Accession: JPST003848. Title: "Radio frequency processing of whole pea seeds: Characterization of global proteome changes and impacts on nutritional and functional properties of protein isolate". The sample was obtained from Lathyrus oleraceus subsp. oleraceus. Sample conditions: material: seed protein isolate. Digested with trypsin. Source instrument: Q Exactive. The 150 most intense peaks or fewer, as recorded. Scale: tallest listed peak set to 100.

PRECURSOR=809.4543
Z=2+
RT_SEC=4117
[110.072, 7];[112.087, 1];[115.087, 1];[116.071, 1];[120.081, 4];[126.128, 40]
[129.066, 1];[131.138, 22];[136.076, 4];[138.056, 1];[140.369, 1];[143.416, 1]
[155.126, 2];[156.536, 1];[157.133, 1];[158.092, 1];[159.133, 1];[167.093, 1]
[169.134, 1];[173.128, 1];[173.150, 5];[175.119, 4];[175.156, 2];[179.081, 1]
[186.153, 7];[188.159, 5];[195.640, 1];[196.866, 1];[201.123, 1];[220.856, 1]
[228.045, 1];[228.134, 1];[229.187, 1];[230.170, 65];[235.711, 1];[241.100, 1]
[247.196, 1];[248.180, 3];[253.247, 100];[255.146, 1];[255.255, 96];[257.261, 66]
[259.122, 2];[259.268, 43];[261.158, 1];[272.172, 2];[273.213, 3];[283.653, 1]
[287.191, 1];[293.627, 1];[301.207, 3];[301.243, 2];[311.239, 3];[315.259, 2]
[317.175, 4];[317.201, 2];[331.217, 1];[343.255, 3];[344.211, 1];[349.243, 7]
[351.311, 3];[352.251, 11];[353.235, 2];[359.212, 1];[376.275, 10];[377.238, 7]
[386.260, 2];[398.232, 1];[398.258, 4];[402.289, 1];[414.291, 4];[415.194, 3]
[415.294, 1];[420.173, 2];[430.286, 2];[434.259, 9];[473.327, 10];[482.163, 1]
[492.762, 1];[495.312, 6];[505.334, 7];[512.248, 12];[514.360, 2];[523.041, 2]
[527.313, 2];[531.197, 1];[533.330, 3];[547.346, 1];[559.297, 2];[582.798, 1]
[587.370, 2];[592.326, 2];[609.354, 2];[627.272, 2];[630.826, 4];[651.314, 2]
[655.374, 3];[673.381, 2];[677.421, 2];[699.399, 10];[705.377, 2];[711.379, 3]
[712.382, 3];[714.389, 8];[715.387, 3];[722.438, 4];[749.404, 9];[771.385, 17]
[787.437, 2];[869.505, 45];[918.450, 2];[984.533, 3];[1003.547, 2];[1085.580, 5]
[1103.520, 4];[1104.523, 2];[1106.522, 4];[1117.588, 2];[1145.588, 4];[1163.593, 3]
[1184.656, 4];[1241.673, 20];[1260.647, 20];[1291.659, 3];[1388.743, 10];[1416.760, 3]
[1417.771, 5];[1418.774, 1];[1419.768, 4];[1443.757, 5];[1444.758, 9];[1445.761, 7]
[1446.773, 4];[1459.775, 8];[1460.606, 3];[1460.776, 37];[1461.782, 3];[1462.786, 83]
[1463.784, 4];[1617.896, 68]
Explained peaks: 376.275 (y1 +K(tmt)), 473.327 (y2 +P), 587.370 (y3 +N), 984.533 (y6 +D(na)FI), 1085.580 (y7 +T), 1184.656 (y8 +V), 1241.673 (y9 +G), 377.238 (b1 +(tmt)-F), 434.259 (b2 +G), 533.330 (b3 +V), 771.385 (b5 +TD(na)), 918.450 (b6 +F), 1145.588 (b8 +IN), 349.243 (a1), 505.334 (a3), 1117.588 (a8), 1617.896 (precursor), 120.081 (imm(F)), 230.170 (tag ion), 126.128 (tag reporter), 131.138 (tag reporter)
Candidate: (tmt)-FGVTDFINPK(tmt) with a sodium ion in place of a proton (+21.982 Da) (unlocalised) [0.40]
Observed mass: 1616.894 Da